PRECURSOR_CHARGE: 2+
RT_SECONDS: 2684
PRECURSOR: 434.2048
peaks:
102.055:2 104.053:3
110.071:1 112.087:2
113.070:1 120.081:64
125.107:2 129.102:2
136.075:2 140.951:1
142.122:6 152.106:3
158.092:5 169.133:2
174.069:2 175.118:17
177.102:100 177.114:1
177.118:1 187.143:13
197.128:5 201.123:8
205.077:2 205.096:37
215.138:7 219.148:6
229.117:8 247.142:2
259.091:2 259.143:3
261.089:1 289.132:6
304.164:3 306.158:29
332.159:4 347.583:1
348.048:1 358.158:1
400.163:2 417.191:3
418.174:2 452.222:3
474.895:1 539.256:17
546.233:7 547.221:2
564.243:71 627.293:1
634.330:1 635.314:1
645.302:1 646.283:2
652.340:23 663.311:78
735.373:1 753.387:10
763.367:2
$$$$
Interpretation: GFVEEMR (98%)
PTMs: none
Elemental formula: C37H58N10O12S
Error: -0.7 ppm
Intensity explained: 80%
Bond coverage: 4 of 6
Measured neutral mass: 866.395 Da
Peaks accounted for: y1 at 175.118; y2 at 306.158; y4 at 564.243; y5 at 663.311; y5^2 at 332.159; b2 at 205.096; b3 at 304.164; y1-17 at 158.092; y2-17 at 289.132; y3-18 at 417.191; y3-17 at 418.174; y4-18 at 546.233; y4-17 at 547.221; y5-18 at 645.302; y5-17 at 646.283; a2 at 177.102; int(VE-28) at 201.123; int(FV-28) at 219.148; int(VE) at 229.117; int(FV) at 247.142; int(EE) at 259.091; int(EM) at 261.089; int(VEE) at 358.158; immonium E at 102.055; immonium M at 104.053; immonium R-17 at 112.087; immonium F at 120.081
Probable second peptide in the scan: LTLSYNR, charge 2, m/z 433.74; its peaks: b2 at 215.138; y3 at 452.222; y4 at 539.256; y5 at 652.340; y6 at 753.387

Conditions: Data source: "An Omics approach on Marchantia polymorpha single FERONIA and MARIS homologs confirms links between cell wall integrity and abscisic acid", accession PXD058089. The sample comes from Marchantia polymorpha. Sample conditions: run type: fraction series; material: thallus with rhizoids; pooled conditions: Tak-1, Tak-2, Mpfer-1, Mpmri-1; extract: strong cation exchange fractionation; fraction: SCX fraction 8. Proteolytic enzyme: trypsin. Instrument = Q Exactive Plus; fragmentation = HCD.